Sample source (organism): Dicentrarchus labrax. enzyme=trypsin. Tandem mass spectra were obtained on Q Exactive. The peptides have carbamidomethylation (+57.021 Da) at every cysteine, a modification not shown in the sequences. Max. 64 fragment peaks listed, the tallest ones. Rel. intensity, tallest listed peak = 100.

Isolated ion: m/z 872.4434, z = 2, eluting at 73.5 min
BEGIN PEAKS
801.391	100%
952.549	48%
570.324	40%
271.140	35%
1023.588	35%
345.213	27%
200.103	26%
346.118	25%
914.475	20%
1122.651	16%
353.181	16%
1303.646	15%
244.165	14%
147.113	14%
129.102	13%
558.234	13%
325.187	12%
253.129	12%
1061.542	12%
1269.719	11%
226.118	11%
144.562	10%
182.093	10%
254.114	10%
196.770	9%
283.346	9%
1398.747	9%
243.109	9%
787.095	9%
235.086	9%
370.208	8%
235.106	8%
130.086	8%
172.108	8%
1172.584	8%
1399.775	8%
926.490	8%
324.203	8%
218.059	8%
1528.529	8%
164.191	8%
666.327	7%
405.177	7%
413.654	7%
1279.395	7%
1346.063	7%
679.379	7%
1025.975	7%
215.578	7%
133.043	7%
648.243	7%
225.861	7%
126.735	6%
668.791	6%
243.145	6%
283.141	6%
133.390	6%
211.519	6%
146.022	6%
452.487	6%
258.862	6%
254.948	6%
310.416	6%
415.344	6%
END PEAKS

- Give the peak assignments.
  {"129.102": "y1-H2O", "130.086": "y1-NH3", "133.043": "a1", "147.113": "y1", "218.059": "b2", "345.213": "y3", "346.118": "b3", "405.177": "internal QEF", "570.324": "y5", "952.549": "y9", "1023.588": "y10", "1122.651": "y11", "1269.719": "y12"}

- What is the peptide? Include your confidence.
    CGQEFVAPTLAPQPTK (prob. 99%)
Looks chimeric with: QAAVANQFIPMNTNPK (2+, m/z 872.45): b2 200.103, y2 244.165, b3 271.140, b4 370.208, y7 801.391, y8 914.475, y9 1061.542, y11 1303.646